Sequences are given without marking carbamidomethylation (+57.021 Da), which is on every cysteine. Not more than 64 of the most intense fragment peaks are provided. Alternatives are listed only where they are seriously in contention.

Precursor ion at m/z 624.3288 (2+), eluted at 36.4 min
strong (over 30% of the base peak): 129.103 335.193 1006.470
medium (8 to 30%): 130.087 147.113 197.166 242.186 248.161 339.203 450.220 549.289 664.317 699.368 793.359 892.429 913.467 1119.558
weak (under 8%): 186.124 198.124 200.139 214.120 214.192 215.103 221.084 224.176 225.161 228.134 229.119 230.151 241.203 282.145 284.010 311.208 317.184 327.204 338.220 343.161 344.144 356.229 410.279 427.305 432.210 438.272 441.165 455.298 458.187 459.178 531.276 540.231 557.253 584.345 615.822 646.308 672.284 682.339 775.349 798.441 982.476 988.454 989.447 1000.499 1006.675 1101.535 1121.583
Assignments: 147.11 -> y1 +K | 248.16 -> y2 +T | 335.19 -> y3 +S | 450.22 -> y4 +D | 549.29 -> y5 +V | 664.32 -> y6 +D | 793.36 -> y7 +E | 892.43 -> y8 +V | 1006.47 -> y9 +N | 1119.56 -> y10 +L | 242.19 -> b2 +KL | 356.23 -> b3 +N | 455.30 -> b4 +V | 584.35 -> b5 +E | 699.37 -> b6 +D | 798.44 -> b7 +V | 913.47 -> b8 +D | 1000.50 -> b9 +S | 1101.54 -> b10 +T | 129.10 -> y1-H2O | 130.09 -> y1-NH3 | 230.15 -> y2-H2O | 317.18 -> y3-H2O | 432.21 -> y4-H2O | 531.28 -> y5-H2O | 646.31 -> y6-H2O | 775.35 -> y7-H2O | 988.45 -> y9-H2O | 989.45 -> y9-NH3 | 224.18 -> b2-H2O | 225.16 -> b2-NH3 | 338.22 -> b3-H2O | 339.20 -> b3-NH3 | 438.27 -> b4-NH3 | 682.34 -> b6-NH3 | 214.19 -> a2 | 427.31 -> a4 | 186.12 -> internal-NV-CO | 200.14 -> internal-LN-CO | 214.12 -> internal-NV | 215.10 -> internal-DV | 228.13 -> internal-LN | 229.12 -> internal-VE | 327.20 -> internal-LNV | 343.16 -> internal-NVE | 344.14 -> internal-VED | 458.19 -> internal-NVED
Call: KLNVEDVDSTK
Chance of being right: 0.99
Alternative assignments: none in contention
Mass error: +2.0 ppm | Explained intensity: 89% | Species: Homo sapiens | Neutral mass: 1246.643 Da

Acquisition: Origin (species): Homo sapiens. Peptides were fragmented with HCD.